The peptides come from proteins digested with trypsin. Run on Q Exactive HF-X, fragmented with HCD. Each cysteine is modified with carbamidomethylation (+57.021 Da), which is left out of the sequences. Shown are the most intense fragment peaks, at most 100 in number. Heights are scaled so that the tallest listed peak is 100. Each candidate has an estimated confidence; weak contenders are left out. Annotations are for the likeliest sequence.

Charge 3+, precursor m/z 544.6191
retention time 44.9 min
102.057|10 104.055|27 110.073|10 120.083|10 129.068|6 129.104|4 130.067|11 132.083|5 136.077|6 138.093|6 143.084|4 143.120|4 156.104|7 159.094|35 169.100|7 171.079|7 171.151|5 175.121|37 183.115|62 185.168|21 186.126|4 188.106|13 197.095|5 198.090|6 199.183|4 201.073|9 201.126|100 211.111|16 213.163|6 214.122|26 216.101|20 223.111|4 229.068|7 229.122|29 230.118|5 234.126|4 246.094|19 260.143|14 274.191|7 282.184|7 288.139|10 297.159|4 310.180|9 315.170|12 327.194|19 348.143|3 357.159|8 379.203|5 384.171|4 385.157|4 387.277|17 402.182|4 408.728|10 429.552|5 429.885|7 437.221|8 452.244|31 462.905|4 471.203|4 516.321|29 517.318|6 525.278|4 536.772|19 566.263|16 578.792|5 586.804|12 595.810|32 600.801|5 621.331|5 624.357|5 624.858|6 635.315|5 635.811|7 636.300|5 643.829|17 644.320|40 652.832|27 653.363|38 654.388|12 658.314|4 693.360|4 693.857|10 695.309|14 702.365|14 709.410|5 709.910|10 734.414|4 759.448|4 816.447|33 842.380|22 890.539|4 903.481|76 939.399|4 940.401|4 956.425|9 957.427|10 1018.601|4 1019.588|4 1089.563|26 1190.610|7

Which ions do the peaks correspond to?
y1 at 175.12, y2 at 274.19, y3 at 387.28, y4 at 516.32, y5 2+ at 327.19, y6 at 816.45, y6 2+ at 408.73, y7 at 903.48, y7 2+ at 452.24, y8 at 1089.56, y9 at 1190.61, y9 2+ at 595.81, y10 2+ at 652.83, y11 2+ at 702.37, b2 at 229.12, y8-NH3 2+ at 536.77, y9-H2O 2+ at 586.80, y10-H2O 2+ at 643.83, y10-NH3 2+ at 644.32, y11-H2O 2+ at 693.36, y11-NH3 2+ at 693.86, b2-H2O at 211.11, b3-H2O at 310.18, b5-H2O at 525.28, a1 at 102.06, a2 at 201.13, internal LV-CO at 185.17, internal VN-CO at 186.13, internal NT-CO at 188.11, internal NT-H2O at 198.09, internal LV at 213.16, internal VN at 214.12, internal NT at 216.10, internal TW-CO at 260.14, internal TW at 288.14, internal VNT-H2O at 297.16, internal VNT at 315.17, internal NTW-H2O at 384.17, internal NTW at 402.18, immonium H at 110.07, immonium Y at 136.08, immonium W at 159.09

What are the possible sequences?
* EVVNTWSYHELVR (confidence 99%)
Likely also present: MNFEEFDR, charge 2, m/z 544.24; its peaks: b2 at 246.09, y3 at 437.22, y4 at 566.26, y5 at 695.31, y6 at 842.38, y7 at 956.43